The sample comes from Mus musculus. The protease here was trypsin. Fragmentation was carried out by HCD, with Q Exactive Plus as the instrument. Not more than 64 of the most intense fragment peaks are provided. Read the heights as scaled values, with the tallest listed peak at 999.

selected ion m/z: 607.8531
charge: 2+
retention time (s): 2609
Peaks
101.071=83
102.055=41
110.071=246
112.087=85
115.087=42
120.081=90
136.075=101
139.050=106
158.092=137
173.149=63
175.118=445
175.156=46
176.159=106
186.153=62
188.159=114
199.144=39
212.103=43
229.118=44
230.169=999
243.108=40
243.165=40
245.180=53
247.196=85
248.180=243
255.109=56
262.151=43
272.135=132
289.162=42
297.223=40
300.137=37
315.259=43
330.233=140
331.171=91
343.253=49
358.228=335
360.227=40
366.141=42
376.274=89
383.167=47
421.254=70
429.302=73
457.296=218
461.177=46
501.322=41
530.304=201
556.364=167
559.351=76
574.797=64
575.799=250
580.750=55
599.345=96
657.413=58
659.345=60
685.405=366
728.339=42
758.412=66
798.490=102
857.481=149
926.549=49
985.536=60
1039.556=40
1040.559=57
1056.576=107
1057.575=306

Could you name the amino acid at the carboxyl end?
Arginine, R.

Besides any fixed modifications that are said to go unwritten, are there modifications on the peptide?
Yes. Reportable: a TMT 6/10/11-plex tag on the N-terminus.

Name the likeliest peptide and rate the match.
* [TMT6plex]-QVVELQNR (confident, 99%)

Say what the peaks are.
y1 175.118; y2 289.162; y4 530.304; y5 659.345; y6 758.412; y7 857.481; b1 358.228; b2 457.296; b3 556.364; b4 685.405; b5 798.490; b6 926.549; y1-17 158.092; y2-17 272.135; a1 330.233; a2 429.302; a4 657.413; precursor-17^2 599.345; imm Q 101.071; imm E 102.055; imm R-17 112.087; whole tag 230.169

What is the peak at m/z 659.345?
You are looking at y5 at m/z 659.345, which corresponds to the last 5 residues (ELQNR), charge 1+.

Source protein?
Protein Hook homolog 3 (Hook3, Q8BUK6), residues 374 to 381.

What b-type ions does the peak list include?
b1, b2, b3, b4, b5 and b6.

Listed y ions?
y1, y2, y4, y5, y6 and y7.